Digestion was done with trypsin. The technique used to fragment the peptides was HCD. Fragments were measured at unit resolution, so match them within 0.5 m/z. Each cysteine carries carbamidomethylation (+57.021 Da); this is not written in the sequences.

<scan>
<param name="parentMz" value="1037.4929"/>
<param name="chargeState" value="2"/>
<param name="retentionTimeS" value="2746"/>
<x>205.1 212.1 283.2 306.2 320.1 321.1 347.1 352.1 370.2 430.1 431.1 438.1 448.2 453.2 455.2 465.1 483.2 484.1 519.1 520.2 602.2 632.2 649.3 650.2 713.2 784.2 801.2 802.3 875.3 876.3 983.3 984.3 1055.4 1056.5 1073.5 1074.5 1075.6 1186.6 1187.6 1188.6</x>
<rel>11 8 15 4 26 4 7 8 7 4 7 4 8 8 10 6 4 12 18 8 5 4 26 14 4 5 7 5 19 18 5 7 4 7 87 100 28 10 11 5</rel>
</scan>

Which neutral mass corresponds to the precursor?
Take the m/z, subtract 1.00728, multiply what remains by 2, and you get 2072.971 Da.

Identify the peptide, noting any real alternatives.
AQM[Oxidation]GDPNASIPTPEPVFMR
Est. probability: 0.99
Lower-ranked matches: none

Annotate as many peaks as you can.
1073.5 is y9 | 649.3 is y5 | 875.3 is y7 | 519.1 is b5 | 650.2 is y5 isotope | 1186.6 is y10 | 453.2 is y3 | 520.2 is b5 isotope | 984.3 is b10-NH3 | 801.2 is b8 | 347.1 is b3 | 1056.5 is y9-NH3 | 784.2 is b8-NH3 | 983.3 is b10-H2O | 713.2 is b7-NH3 | 1055.4 is y9-H2O | 632.2 is y5-NH3 | 306.2 is y2

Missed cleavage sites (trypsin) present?
There are none.

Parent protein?
Urease subunit alpha (ureC, P77837), residues 458 to 476.